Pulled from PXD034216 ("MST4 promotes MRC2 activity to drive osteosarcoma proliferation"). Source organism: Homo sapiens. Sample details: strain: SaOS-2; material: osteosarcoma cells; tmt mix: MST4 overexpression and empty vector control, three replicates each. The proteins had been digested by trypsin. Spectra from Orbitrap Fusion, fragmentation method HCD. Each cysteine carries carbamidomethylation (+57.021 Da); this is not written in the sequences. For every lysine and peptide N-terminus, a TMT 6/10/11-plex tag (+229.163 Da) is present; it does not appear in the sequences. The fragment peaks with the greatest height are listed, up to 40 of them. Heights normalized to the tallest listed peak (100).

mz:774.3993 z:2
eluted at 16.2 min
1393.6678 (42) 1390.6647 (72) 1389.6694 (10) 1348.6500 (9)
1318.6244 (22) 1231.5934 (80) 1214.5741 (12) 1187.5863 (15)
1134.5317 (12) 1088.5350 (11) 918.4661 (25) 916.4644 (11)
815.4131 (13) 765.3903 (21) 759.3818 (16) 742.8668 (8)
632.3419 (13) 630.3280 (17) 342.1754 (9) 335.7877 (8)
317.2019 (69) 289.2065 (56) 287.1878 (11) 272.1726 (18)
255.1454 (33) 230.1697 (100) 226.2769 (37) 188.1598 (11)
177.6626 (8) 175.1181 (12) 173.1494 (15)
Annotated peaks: intact tag 230.1697; y12 1231.5934; b1 317.2019; a1 289.2065; y2-NH3 255.1454; y9 918.4661; precursor-H2O++ 765.3903; y2 272.1726; b4 630.3280; b6 815.4131; y6 632.3419; y11 1134.5317; y12-NH3 1214.5741; y1 175.1181; b9 1088.5350; b7 916.4644; y3-NH3 342.1754
Suggested sequence: SPSEGQTATTSPR - near certain
Modifications: only the fixed ones
Chemical formula: C60[13C]4H107N18[15N]O25
Theoretical neutral mass: 1546.7790 Da
Bonds covered: 8 of 12
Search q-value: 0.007
Species: Homo sapiens
Measured neutral mass: 1546.784 Da
Stretches of unproven order: S3-E4, G5-Q6, A8-T9, T10-S11